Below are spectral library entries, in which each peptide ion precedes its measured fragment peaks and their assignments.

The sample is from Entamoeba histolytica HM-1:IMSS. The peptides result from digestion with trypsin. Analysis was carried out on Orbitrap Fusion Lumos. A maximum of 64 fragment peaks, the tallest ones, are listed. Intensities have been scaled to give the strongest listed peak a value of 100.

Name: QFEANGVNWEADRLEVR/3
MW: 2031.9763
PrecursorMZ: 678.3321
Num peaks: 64
159.091 9 imm W
175.119 39 y1
186.090 8
201.123 15 EV-CO internal
215.139 9
216.098 12
226.119 14
229.118 19 EV internal
230.129 43
231.098 21
231.113 86
234.145 8
241.082 12
244.129 10
244.213 24
248.139 34 a2
258.124 27 b2-H2O
259.093 20
259.108 37 b2-NH3
260.197 24
274.187 72 y2
276.134 14 b2
292.166 10
294.181 16
300.203 11
336.711 22 y5++
387.166 12 b3-H2O
388.150 32 b3-NH3
409.211 8
429.743 9 y7++
556.275 12
587.305 12 y9++
630.251 10 b6-NH3
635.812 11 y10-NH3++
644.325 40 y10++
654.271 10
666.656 8
672.329 100 p-H2O+++
672.414 12 y5
675.346 13
685.316 8
693.859 16 y11++
722.370 82 y12++
756.356 8
770.411 7 y6-NH3
770.876 21 y13-NH3++
779.391 76 y13++
784.878 8
785.381 9
806.399 21 y14-NH3++
814.910 90 y14++
861.913 12
870.419 24 y15-H2O++
870.922 30 y15-NH3++
879.431 92 y15++
952.965 19 y16++
953.467 25 y16++ iso1
970.491 9 y8-NH3
985.427 24
1098.510 14
1270.624 11 y10-NH3
1284.593 8
1355.633 8
1484.677 9
Match probability: 0.99

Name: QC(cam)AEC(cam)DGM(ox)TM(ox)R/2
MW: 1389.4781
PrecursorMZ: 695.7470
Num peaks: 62
146.092 33
175.119 28 y1
181.061 6
201.087 37
205.644 5
208.700 5
224.103 25
232.075 5
243.092 26
244.075 29
252.098 22
258.156 8 y2-CH4SO
261.102 9 a2
271.068 5
271.086 20 b2-H2O
272.070 82 b2-NH3
272.173 6
289.097 27 b2
290.082 7
315.112 11
316.162 11
342.124 10 b3-H2O
343.107 51 b3-NH3
359.204 15 y3-CH4SO
360.134 13 b3
361.118 13 C(cam)AE internal
381.145 5
387.100 5
406.177 6 y3-NH3
423.202 19 y3
431.173 5
471.166 14 b4-H2O
472.148 12 b4-NH3
489.175 8 b4
499.262 17
563.260 36 y5-CH4SO
570.235 6 y4
599.718 5
614.290 13
622.744 96
627.256 28 y5
654.742 100
678.289 39 y6-CH4SO
685.327 6
686.740 31 p-H2O++
697.829 5
742.284 23 y6
746.222 17 b6-H2O
774.319 37
838.316 79 y7-CH4SO
902.316 43 y7
903.361 25
949.351 15
967.362 43 y8-CH4SO
974.400 41
1011.401 6
1013.347 10 y8-H2O
1031.359 19 y8
1038.397 67 y9-CH4SO
1102.397 18 y9
1198.425 7 y10-CH4SO
1262.424 6 y10
Match probability: 0.99

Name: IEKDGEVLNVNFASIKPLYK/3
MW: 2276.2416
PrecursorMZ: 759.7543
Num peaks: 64
159.092 21
173.129 12
175.119 26
185.092 13
185.165 17
186.124 12
187.144 43
201.124 12
211.144 16
213.087 18
214.119 18
215.139 70 a2
228.134 28
234.124 12
240.135 23
243.134 26 b2
244.213 83
258.145 15
262.119 13
287.136 19
300.203 42
302.099 15 DGE internal
310.176 23 y2
327.203 12 VLN internal
398.167 27
401.168 13 DGEV internal
475.226 40
499.763 13 b9++
500.200 13
502.305 13 y4-H2O
513.351 24
520.313 100 y4
529.261 12
574.294 30
648.408 28 y5
652.880 18
672.323 12 b6
675.341 84
679.045 12 y18+++
753.380 12 b7-H2O
756.395 16
761.490 12 y6
771.387 31 b7
788.426 58
795.950 16
796.449 20
848.523 56 y7
853.966 38
884.474 19 b8
885.445 12
887.494 16 y16-H2O++
910.508 26
919.560 63 y8
946.023 14
950.418 21
974.538 51
998.517 37 b9
1018.064 12 y18++
1031.078 32
1066.628 40 y9
1180.674 51 y10
1211.620 16 b11
1279.742 13 y11
1752.860 15
Match probability: 0.99

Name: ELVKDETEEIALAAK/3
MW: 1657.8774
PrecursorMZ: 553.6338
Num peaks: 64
155.082 8
157.133 16
175.119 22
185.128 21
193.097 47
197.128 33
200.139 14 y2-H2O
212.103 14
215.139 47 a2
217.133 16
218.150 39 y2
228.171 9
229.118 8
231.098 9
243.135 16 b2
244.213 28
245.077 11
248.161 16
256.165 20 ALA internal
259.093 8
267.116 78
289.187 50 y3
296.197 8
297.192 19
300.204 17
312.138 13
325.188 16
327.203 11 ALAA internal
335.150 16
342.213 11
402.271 42 y4
406.187 33
444.261 13
456.210 13
472.257 15
473.308 100 y5
474.219 9 KDET internal
489.282 22
520.229 45
567.314 17 b5-H2O
586.392 57 y6
603.263 11
631.261 13
636.315 21
649.272 44
659.352 8 y12++
696.355 25 b6-H2O
697.425 8 y7-H2O
715.436 44 y7
732.305 13
756.851 11
764.298 64
779.391 19
783.387 22
797.403 13 b7-H2O
844.481 14 y8
864.428 12
877.382 25
926.447 15 b8-H2O
944.457 8 b8
1037.476 9
1055.492 13 b9-H2O
1073.503 12 b9
1188.514 11
Match probability: 0.99